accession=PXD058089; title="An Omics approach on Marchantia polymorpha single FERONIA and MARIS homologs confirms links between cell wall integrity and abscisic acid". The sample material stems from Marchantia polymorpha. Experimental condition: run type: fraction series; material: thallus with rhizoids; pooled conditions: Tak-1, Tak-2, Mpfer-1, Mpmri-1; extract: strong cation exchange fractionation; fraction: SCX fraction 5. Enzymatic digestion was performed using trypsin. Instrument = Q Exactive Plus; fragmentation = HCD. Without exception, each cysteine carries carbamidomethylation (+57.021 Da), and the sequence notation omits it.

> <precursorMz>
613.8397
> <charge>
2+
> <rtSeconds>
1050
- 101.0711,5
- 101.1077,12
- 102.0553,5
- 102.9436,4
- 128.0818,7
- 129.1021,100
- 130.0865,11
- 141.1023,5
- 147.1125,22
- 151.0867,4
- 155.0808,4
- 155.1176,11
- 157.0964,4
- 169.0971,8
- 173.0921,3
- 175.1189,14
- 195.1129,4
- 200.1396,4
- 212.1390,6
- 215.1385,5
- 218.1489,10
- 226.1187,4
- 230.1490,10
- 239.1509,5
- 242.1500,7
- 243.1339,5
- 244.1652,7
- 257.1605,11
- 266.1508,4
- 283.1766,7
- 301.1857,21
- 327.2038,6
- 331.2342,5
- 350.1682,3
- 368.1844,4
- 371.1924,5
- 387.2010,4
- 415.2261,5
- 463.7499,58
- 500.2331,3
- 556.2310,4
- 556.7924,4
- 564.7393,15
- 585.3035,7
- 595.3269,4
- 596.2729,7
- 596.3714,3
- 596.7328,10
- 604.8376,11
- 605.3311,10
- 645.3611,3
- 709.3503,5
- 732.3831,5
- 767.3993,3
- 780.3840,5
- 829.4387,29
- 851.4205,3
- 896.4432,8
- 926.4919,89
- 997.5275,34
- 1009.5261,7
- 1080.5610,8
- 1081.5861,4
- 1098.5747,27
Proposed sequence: KTAPPSNAELAK
Probability: 0.99
Modified residues: none | Elemental formula: C53H91N15O18 | Monoisotopic mass: 1225.6667 Da | Precursor mass error: -1.5 ppm | Explained intensity: 75% | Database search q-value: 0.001 | Source protein: Chlorophyll a-b binding protein, chloroplastic (AXG93_3036s1330, A0A176WA68) | Neutral mass: 1225.665 Da | Cleavage: one end was not made by the enzyme
Interpreted peaks: [(147.1125, "y1+ +K"), (218.1489, "y2+ +A"), (331.2342, "y3+ +L"), (645.3611, "y6+ +NAE"), (732.3831, "y7+ +S"), (829.4387, "y8+ +P"), (415.2261, "y8++"), (926.4919, "y9+ +P"), (463.7499, "y9++"), (997.5275, "y10+ +A"), (1098.5747, "y11+ +T"), (230.1490, "b2+ +KT"), (301.1857, "b3+ +A"), (767.3993, "b8+"), (896.4432, "b9+ +E"), (1009.5261, "b10+ +L"), (1080.5610, "b11+ +A"), (129.1021, "y1-H2O+"), (130.0865, "y1-NH3+"), (200.1396, "y2-H2O+"), (212.1390, "b2-H2O+"), (283.1766, "b3-H2O+"), (101.1077, "a1+"), (604.8376, "precursor-H2O++"), (605.3311, "precursor-NH3++"), (141.1023, "AP-CO internal"), (155.0808, "TA-H2O internal"), (169.0971, "AP internal"), (173.0921, "TA internal"), (195.1129, "PP internal"), (215.1385, "EL-CO internal"), (243.1339, "EL internal"), (266.1508, "APP internal"), (102.0553, "imm. E")]